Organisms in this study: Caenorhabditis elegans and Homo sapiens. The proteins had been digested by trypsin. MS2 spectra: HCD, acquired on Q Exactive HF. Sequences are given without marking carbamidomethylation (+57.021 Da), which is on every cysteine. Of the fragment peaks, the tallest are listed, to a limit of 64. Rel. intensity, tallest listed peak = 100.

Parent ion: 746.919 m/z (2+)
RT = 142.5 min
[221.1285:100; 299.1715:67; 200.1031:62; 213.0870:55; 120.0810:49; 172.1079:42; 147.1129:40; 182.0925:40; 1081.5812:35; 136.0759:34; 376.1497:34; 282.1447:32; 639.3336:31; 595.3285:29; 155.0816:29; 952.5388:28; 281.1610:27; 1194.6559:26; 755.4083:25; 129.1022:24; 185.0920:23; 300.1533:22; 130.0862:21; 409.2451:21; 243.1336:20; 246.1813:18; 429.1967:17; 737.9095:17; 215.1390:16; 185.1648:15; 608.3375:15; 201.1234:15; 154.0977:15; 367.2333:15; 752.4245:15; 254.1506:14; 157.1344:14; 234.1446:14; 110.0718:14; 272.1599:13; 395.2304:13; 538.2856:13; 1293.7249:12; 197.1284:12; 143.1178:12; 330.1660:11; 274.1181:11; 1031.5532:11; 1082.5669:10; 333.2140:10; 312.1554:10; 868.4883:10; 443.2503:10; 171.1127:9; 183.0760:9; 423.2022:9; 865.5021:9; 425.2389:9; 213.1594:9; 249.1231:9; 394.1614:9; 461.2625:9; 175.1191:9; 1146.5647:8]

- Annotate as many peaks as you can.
  - y1-H2O, 129.1022
- y1-NH3, 130.0862
- imm Y, 136.0759
- int. AV-CO, 143.1178
- y1, 147.1129
- int. AV, 171.1127
- a2, 172.1079
- b2-H2O, 182.0925
- b2-NH3, 183.0760
- int. VI-CO, 185.1648
- int. IT-H2O, 197.1284
- b2, 200.1031
- int. SL, 201.1234
- int. VI, 213.1594
- int. IT, 215.1390
- int. IE, 243.1336
- y2, 246.1813
- b3-H2O, 281.1610
- b3-NH3, 282.1447
- b3, 299.1715
- int. IES-H2O, 312.1554
- int. IES, 330.1660
- int. TEY-H2O, 376.1497
- int. TEY, 394.1614
- b4-NH3, 395.2304
- y3, 409.2451
- int. IESL, 443.2503
- y4, 538.2856
- y5, 639.3336
- precursor-H2O(2+), 737.9095
- y6, 752.4245
- y7, 865.5021
- y8, 952.5388
- y9, 1081.5812
- y10, 1194.6559
- y11, 1293.7249

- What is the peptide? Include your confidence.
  {"QAVIESLITEYVK": "99%"}

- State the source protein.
  N-alpha-acetyltransferase 16, NatA auxiliary subunit (hpo-29, Q8WTL6, Caenorhabditis elegans), residues 345 to 357.

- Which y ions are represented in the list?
  y1, y2, y3, y4, y5, y6, y7, y8, y9, y10 and y11.